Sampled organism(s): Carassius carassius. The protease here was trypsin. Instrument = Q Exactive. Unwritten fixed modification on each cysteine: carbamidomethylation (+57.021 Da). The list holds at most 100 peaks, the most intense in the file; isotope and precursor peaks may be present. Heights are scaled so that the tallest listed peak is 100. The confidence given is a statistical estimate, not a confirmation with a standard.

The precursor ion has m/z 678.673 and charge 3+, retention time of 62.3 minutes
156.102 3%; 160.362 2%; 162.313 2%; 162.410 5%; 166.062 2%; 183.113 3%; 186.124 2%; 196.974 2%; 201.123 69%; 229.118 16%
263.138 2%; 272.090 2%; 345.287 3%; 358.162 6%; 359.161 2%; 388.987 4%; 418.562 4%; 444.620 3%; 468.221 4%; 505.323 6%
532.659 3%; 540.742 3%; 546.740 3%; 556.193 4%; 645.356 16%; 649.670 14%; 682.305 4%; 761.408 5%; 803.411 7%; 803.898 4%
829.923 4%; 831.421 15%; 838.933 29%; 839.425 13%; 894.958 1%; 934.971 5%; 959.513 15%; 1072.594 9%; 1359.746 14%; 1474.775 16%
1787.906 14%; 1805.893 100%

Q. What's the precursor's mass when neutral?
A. The value is 2032.997 Da, the product of (m/z − 1.00728) and 3.

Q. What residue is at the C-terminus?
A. Lysine, symbol K.

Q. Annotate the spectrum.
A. y6 at 645.356, y8 +GE at 831.421, y9 +K at 959.513, y10 +L at 1072.594, y13 +SSI at 1359.746, y14 +D at 1474.775, y15^2 +M at 803.411, y16^2 +A at 838.933, y17 +E at 1805.893, b2 +DI at 229.118, b3 +E at 358.162, y16-H2O^2 at 829.923, a2 at 201.123, int. KG at 186.124

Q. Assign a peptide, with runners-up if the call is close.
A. DIEAMDSSILKGEPESGKK [very high, 99%]